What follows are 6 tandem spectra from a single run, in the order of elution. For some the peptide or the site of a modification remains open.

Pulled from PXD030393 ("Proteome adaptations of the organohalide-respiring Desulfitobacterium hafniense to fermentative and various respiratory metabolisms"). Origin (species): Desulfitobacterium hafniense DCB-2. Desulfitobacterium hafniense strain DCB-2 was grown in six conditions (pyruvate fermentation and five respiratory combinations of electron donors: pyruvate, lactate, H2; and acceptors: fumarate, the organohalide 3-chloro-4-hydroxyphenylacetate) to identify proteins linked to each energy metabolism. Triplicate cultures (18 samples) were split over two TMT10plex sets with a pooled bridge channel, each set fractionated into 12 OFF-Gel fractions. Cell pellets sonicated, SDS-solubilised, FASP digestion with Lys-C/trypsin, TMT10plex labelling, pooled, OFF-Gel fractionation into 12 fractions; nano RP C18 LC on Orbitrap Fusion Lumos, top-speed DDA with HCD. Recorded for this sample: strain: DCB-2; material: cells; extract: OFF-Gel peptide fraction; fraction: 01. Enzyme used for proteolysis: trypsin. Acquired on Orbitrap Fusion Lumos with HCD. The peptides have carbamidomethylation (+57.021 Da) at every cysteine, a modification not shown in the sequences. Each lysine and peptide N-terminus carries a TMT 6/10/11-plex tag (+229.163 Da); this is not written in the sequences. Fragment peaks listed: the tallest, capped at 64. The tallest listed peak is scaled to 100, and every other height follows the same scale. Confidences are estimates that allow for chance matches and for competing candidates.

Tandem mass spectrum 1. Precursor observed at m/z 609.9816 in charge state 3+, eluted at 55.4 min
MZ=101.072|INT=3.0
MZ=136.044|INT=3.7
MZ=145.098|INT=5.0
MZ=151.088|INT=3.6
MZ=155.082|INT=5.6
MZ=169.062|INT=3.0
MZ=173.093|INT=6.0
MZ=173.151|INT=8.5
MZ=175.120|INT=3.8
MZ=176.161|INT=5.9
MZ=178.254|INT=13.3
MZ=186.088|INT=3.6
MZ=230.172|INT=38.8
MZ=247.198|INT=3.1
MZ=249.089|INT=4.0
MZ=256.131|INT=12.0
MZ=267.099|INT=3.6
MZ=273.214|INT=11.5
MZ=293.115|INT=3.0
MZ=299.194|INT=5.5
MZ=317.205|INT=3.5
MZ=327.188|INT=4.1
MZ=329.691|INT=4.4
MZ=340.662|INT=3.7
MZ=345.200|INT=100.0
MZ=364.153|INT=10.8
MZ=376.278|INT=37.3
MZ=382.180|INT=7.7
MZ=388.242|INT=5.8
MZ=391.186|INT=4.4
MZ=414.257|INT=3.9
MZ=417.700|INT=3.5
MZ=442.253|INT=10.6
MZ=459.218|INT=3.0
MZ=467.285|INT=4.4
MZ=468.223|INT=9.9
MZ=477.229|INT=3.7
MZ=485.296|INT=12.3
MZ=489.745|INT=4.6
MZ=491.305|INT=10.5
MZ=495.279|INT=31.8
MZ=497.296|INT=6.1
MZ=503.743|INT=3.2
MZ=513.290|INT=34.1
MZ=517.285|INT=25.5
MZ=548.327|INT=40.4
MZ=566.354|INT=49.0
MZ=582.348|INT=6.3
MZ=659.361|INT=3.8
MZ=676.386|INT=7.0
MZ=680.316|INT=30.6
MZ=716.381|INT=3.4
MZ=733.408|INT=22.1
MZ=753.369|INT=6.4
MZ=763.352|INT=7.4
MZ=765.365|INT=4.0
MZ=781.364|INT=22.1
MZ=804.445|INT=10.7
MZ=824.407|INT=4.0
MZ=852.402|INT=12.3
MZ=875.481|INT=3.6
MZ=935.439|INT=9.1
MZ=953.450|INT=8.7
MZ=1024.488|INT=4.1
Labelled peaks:
y3+: 548.33
cleaved tag: 230.17
y1+: 376.28
b4+: 680.32
b3+: 517.29
b5+: 781.36
y5+: 733.41
b6+: 852.40
y6+: 804.45
y2+: 491.31
b7-H2O+: 935.44
b7+: 953.45
b5-H2O+: 763.35
y4+: 676.39
a5+: 753.37
b2+: 388.24
y4-H2O++: 329.69
b8+: 1024.49
a6+: 824.41
y4-NH3+: 659.36
y7+: 875.48
b1+: 317.21
y5-NH3+: 716.38
imm Q: 101.07
Ranked matches:
  SAEM[+31.9898]TATAAGQGDK (0.90)

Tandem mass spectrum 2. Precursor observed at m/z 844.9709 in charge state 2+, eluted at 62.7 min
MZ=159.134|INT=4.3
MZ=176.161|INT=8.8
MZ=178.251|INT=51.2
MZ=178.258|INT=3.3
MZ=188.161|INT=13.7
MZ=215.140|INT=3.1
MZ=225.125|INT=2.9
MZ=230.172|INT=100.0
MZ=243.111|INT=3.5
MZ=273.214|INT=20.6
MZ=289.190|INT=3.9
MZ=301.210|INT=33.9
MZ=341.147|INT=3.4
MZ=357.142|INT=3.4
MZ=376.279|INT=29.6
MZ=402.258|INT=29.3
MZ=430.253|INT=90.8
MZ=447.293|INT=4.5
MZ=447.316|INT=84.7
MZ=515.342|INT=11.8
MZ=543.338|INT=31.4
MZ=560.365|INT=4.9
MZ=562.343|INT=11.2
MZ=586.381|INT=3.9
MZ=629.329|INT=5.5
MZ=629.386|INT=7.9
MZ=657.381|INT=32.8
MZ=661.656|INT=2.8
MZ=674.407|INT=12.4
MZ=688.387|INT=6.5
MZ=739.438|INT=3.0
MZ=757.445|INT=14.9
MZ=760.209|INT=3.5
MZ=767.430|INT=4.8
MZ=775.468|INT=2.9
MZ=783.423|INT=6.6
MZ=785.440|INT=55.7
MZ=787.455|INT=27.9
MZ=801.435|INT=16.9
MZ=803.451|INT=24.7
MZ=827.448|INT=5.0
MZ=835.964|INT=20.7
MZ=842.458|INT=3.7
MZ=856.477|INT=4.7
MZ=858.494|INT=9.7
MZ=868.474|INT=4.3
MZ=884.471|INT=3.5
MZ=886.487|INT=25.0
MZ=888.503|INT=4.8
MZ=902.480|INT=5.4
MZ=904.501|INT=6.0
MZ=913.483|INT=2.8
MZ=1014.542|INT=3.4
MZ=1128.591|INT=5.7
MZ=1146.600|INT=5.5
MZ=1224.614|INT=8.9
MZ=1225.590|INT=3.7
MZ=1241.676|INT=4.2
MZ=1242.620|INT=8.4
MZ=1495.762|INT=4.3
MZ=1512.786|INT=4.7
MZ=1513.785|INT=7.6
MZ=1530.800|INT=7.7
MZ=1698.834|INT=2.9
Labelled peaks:
cleaved tag: 230.17
b2+: 430.25
y2+: 447.32
b5+: 785.44
b1+: 301.21
b4+: 657.38
b3+: 543.34
y1+: 376.28
a2+: 402.26
b6+: 886.49
y5+: 803.45
precursor-H2O++: 835.96
a1+: 273.21
a5+: 757.45
a3+: 515.34
y3+: 562.34
a6+: 858.49
b9-H2O+: 1224.61
b9+: 1242.62
a4+: 629.39
y6+: 904.50
y8-H2O+: 1128.59
y8+: 1146.60
b5-H2O+: 767.43
b6-H2O+: 868.47
y9-H2O+: 1241.68
b9-NH3+: 1225.59
NQ internal: 243.11
P[+15.9949]QD internal: 357.14
y7-H2O+: 1014.54
Ranked matches:
  AELNQTP[+15.9949]QDAK (0.65)

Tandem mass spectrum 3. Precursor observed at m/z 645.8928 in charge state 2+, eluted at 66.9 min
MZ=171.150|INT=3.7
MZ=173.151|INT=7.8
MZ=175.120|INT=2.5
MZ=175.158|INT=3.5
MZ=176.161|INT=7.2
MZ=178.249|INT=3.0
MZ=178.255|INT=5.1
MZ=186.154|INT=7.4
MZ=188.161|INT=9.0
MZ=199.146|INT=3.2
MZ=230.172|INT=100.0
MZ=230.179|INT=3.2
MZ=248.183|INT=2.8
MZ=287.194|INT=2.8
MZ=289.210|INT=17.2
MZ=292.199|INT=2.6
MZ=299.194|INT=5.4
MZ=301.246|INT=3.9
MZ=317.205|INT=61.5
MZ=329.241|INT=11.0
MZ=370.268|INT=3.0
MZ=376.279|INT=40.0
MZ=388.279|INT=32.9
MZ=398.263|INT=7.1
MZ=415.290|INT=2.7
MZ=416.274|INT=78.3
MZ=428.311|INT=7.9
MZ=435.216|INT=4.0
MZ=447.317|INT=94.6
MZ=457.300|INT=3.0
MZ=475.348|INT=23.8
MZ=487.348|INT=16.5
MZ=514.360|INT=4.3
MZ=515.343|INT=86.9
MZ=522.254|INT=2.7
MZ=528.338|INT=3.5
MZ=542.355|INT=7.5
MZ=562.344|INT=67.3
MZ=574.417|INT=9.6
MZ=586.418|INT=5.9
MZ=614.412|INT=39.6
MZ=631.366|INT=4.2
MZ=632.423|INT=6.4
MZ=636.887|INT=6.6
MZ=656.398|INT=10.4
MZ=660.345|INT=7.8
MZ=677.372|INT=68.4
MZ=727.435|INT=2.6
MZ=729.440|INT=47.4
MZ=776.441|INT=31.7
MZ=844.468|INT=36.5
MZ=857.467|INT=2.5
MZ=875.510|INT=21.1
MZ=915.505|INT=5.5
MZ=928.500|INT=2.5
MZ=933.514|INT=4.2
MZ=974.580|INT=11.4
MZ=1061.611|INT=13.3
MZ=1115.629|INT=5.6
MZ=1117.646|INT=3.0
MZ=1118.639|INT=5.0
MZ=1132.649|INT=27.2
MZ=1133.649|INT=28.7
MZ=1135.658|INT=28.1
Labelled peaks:
cleaved tag: 230.17
y2+: 447.32
b3+: 515.34
b2+: 416.27
y4+: 677.37
y3+: 562.34
b1+: 317.21
b5+: 729.44
y1+: 376.28
b4+: 614.41
b6+: 844.47
a2+: 388.28
y5+: 776.44
y6+: 875.51
a1+: 289.21
a3+: 487.35
y7+: 974.58
y4-NH3+: 660.35
b2-H2O+: 398.26
precursor-H2O++: 636.89
a4+: 586.42
b7+: 915.51
VV-CO internal: 171.15
VV internal: 199.15
Ranked matches:
  SVVVN[+0.9840]DAK (0.99)

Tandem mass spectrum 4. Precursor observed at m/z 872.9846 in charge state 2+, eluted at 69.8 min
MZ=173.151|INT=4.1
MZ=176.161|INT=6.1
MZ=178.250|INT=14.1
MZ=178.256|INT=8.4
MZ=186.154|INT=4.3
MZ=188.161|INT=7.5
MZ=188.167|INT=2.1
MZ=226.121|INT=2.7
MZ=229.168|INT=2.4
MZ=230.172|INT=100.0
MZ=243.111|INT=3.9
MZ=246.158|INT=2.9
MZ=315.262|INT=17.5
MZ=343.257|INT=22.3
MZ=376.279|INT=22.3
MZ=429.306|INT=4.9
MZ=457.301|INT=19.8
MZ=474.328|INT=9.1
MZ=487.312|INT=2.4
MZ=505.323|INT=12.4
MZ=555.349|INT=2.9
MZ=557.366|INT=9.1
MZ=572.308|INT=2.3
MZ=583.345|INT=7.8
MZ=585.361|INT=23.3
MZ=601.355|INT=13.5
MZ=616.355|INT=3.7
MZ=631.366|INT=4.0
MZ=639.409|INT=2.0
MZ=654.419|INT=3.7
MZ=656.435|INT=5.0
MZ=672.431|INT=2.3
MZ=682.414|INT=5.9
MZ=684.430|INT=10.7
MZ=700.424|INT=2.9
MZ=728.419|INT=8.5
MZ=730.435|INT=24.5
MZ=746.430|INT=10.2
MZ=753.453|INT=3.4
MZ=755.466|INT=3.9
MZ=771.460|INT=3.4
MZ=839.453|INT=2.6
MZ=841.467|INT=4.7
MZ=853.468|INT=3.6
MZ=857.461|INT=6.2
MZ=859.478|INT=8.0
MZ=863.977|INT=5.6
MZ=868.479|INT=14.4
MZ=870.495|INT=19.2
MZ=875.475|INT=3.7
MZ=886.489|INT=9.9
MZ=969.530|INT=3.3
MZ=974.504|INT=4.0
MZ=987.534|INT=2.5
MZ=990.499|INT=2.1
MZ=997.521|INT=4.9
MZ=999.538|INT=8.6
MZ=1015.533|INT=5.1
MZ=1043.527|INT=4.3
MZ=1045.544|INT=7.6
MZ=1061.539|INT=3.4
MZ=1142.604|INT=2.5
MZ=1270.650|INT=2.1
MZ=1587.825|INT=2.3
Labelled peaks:
cleaved tag: 230.17
b3+: 585.36
b1+: 343.26
y1+: 376.28
b2+: 457.30
b6+: 870.50
a1+: 315.26
y2+: 505.32
b4+: 684.43
y4+: 746.43
a3+: 557.37
b7+: 999.54
y4-H2O+: 728.42
y5-H2O+: 857.46
precursor-H2O++: 863.98
a4+: 656.44
a2+: 429.31
y7-H2O+: 1043.53
b5+: 755.47
NQ internal: 243.11
y5+: 875.48
y3-NH3+: 616.36
b6-NH3+: 853.47
y7+: 1061.54
y8-H2O+: 1142.60
y2-H2O+: 487.31
y9-H2O+: 1270.65
y6+: 990.50
Ranked matches:
  LNQVADEP[+15.9949]QEK (0.60)

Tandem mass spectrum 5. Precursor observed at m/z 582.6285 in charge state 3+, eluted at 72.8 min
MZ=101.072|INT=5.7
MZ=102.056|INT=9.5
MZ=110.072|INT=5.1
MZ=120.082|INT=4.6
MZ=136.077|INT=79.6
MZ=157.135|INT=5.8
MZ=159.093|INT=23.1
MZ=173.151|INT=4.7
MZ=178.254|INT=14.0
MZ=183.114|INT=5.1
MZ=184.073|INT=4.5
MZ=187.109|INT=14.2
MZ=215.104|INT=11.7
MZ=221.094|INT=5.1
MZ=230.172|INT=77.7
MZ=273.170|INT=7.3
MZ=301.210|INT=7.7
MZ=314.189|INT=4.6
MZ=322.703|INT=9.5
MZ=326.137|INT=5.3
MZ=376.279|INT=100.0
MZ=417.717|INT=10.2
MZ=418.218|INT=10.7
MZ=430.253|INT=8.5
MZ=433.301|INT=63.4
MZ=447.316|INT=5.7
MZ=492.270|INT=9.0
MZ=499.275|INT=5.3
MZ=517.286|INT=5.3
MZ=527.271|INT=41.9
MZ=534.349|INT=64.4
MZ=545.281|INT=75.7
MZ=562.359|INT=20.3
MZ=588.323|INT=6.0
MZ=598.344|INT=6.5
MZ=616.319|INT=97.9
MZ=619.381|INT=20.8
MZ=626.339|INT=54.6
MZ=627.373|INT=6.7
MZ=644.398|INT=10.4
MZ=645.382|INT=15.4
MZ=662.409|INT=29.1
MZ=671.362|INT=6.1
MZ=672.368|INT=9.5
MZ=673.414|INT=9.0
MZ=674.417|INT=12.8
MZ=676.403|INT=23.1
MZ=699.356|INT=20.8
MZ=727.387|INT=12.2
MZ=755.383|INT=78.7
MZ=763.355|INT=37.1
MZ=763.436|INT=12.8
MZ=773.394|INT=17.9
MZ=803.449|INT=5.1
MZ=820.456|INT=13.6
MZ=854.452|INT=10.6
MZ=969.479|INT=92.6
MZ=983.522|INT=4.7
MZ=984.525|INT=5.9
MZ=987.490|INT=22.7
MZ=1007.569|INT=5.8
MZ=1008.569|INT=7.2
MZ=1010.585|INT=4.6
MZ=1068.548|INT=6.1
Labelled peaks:
y1+: 376.28
b4+: 616.32
imm Y: 136.08
cleaved tag: 230.17
b3+: 545.28
b3-H2O+: 527.27
b5+: 763.36
y4+: 676.40
imm W: 159.09
y3+: 619.38
b5-CH4SO+: 699.36
y2+: 562.36
y6+: 820.46
y5+: 763.44
imm E: 102.06
y7++: 492.27
b2+: 430.25
b1+: 301.21
y2-NH3++: 273.17
a4+: 588.32
y7+ M+1: 984.53
a3+: 517.29
YG internal: 221.09
y7+: 983.52
Ranked matches:
  AEDAM[+15.9949]YGSGGWK (0.99)
Cleavage: one end was not made by the enzyme

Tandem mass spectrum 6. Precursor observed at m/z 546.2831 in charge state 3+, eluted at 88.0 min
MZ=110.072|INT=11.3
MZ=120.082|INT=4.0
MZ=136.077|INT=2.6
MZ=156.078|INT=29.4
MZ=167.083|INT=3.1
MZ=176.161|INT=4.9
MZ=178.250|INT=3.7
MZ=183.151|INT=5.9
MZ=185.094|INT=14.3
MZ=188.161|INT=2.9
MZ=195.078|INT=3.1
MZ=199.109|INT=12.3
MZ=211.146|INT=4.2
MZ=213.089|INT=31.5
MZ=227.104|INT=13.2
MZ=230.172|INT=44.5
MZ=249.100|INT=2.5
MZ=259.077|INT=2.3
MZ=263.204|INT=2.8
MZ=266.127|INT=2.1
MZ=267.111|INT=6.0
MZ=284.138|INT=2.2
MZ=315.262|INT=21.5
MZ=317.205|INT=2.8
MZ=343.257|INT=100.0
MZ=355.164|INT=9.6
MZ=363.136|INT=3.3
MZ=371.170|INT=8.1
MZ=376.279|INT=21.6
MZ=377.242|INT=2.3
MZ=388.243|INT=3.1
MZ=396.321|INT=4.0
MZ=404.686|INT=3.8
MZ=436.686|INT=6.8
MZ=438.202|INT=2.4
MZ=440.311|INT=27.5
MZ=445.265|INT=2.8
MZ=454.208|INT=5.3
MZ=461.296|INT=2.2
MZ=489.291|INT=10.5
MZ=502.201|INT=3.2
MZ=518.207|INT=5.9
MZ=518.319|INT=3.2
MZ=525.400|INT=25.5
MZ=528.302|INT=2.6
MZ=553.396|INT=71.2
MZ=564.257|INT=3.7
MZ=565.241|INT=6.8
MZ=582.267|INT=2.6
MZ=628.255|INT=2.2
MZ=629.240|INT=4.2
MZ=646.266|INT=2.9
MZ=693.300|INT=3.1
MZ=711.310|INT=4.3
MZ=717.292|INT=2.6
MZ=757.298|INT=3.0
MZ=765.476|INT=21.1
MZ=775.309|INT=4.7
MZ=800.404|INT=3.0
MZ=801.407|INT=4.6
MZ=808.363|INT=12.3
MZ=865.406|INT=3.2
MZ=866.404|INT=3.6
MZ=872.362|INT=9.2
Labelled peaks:
b1+: 343.26
b3+: 553.40
cleaved tag: 230.17
PD internal: 213.09
y1+: 156.08
b2+: 440.31
a3+: 525.40
a1+: 315.26
b5+: 765.48
PD-CO internal: 185.09
PE internal: 227.10
PE-CO internal: 199.11
y7-CH4SO+: 808.36
imm H: 110.07
PEQ internal: 355.16
y7+: 872.36
y3+: 371.17
y7++: 436.69
y2-NH3+: 267.11
PI-CO internal: 183.15
y4+: 518.21
y4-CH4SO+: 454.21
y6+: 775.31
y6-CH4SO+: 711.31
y5-NH3+: 629.24
PI internal: 211.15
y7-CH4SO++: 404.69
QM[+15.9949]S internal: 363.14
PEQM[+15.9949] internal: 502.20
y6-H2O+: 757.30
y5+: 646.27
y5-CH4SO+: 582.27
PEQM[+15.9949]SQ internal: 717.29
y2+: 284.14
y5-H2O+: 628.26
y2-H2O+: 266.13
Ranked matches:
  LPIPDPEQM[+15.9949]SQH (0.99)
Cleavage: one end was not made by the enzyme